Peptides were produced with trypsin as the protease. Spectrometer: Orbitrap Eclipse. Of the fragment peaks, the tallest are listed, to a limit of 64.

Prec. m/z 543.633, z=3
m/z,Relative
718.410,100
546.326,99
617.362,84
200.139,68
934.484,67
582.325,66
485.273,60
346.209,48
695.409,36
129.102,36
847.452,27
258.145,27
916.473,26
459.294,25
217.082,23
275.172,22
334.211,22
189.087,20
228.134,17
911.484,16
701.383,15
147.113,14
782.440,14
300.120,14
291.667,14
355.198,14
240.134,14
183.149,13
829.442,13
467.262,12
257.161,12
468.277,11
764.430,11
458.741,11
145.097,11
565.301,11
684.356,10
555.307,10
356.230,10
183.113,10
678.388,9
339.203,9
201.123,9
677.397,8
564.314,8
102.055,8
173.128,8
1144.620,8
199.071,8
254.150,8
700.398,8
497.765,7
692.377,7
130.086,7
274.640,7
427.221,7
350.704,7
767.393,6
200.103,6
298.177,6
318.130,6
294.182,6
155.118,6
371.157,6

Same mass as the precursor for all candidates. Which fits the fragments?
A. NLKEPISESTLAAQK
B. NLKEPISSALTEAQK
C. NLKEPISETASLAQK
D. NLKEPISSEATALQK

C, peptide NLKEPISETASLAQK. Looking at matched b and y ions, we get 16 for A, 14 for B, 19 for C and 14 for D.

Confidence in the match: near certain, 99%
Interpreted peaks: 718.410 = y7; 546.326 = y5; 617.362 = y6; 200.139 = a2; 934.484 = y9; 582.325 = b5; 485.273 = b4; 346.209 = y3; 695.409 = b6; 129.102 = y1-H2O; 847.452 = y8; 258.145 = y2-NH3; 916.473 = y9-H2O; 459.294 = y4; 217.082 = internal SE; 275.172 = y2; 189.087 = internal SE-CO; 228.134 = b2; 911.484 = b8; 701.383 = y13++; 147.113 = y1; 782.440 = b7; 300.120 = internal SET-H2O; 291.667 = b5++; 355.198 = internal KEP; 829.442 = y8-H2O; 467.262 = b4-H2O; 257.161 = y2-H2O; 764.430 = b7-H2O; 458.741 = y9-H2O++; 565.301 = b5-NH3; 356.230 = b3; 183.113 = internal IS-H2O; 678.388 = b6-NH3; 339.203 = b3-NH3; 201.123 = internal IS; 677.397 = b6-H2O; 564.314 = b5-H2O; 102.055 = imm E; 173.128 = internal IS-CO; 1144.620 = y11; 199.071 = internal SE-H2O; 700.398 = y7-H2O; 497.765 = b9-H2O++; 692.377 = y13-H2O++; 130.086 = y1-NH3; 427.221 = internal EPIS; 350.704 = y7-H2O++; 200.103 = internal AQ; 298.177 = internal PIS; 318.130 = internal SET